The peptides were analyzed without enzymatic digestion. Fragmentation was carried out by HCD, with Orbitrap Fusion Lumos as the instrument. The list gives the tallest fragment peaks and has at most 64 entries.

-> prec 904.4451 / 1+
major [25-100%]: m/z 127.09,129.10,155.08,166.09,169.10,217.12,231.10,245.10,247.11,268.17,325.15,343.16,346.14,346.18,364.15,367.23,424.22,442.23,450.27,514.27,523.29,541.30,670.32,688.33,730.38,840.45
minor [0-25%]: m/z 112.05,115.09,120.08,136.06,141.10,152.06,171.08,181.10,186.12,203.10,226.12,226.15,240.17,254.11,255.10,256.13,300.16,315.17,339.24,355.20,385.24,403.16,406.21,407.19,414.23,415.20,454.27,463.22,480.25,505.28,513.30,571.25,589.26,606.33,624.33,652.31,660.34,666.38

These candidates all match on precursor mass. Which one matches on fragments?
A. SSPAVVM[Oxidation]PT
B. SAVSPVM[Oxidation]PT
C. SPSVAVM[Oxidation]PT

Answer: A

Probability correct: 0.99
Ions assigned: 217.12 [y(2)+] | 364.15 [y(3)+] | 463.22 [y(4)+] | 730.38 [y(7)+] | 343.16 [b(4)+] | 442.23 [b(5)+] | 541.30 [b(6)+] | 688.33 [b(7)+] | 300.16 [y(3)-CH4SO+] | 346.14 [y(3)-H2O+] | 666.38 [y(7)-CH4SO+] | 325.15 [b(4)-H2O+] | 424.22 [b(5)-H2O+] | 523.29 [b(6)-H2O+] | 624.33 [b(7)-CH4SO+] | 670.32 [b(7)-H2O+] | 315.17 [a(4)+] | 414.23 [a(5)+] | 513.30 [a(6)+] | 660.34 [a(7)+] | 840.45 [parent-CH4SO+] | 256.13 [internal-SPA] | 268.17 [internal-PAV] | 346.18 [internal-VVM[Oxidation]] | 355.20 [internal-SPAV] | 367.23 [internal-PAVV] | 514.27 [internal-PAVVM[Oxidation]]